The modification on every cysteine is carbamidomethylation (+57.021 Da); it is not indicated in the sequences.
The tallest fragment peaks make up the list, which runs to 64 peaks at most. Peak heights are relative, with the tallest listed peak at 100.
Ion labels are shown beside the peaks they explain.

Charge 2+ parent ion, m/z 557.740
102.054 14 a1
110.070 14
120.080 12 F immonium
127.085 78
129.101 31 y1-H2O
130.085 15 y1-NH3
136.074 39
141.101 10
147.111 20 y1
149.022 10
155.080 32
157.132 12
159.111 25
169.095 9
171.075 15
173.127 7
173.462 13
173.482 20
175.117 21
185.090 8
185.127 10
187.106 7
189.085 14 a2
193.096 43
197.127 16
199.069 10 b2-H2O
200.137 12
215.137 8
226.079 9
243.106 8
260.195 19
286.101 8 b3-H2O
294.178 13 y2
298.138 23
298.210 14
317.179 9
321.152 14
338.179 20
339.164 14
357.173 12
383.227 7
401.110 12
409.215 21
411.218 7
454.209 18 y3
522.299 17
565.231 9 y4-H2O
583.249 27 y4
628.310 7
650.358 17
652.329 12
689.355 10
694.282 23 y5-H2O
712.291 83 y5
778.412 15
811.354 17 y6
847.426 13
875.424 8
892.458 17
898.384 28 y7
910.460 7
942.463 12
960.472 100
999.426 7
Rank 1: ESSVEECFK, high, 99%
Chemical formula: C46H71N11O19S | Share of listed intensity explained: 29% | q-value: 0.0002 | Residues the ladder does not order: E1-S2
Probable second peptide in the scan: GYNQQLAYR (2+), giving y1 175.117, y2 338.179, y3 409.215, y4 522.299, y5 650.358, y6 778.412, y7 892.458

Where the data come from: Material from Labeo rohita was analysed. Protease used: trypsin. MS instrument: Orbitrap Fusion | fragmentation: HCD.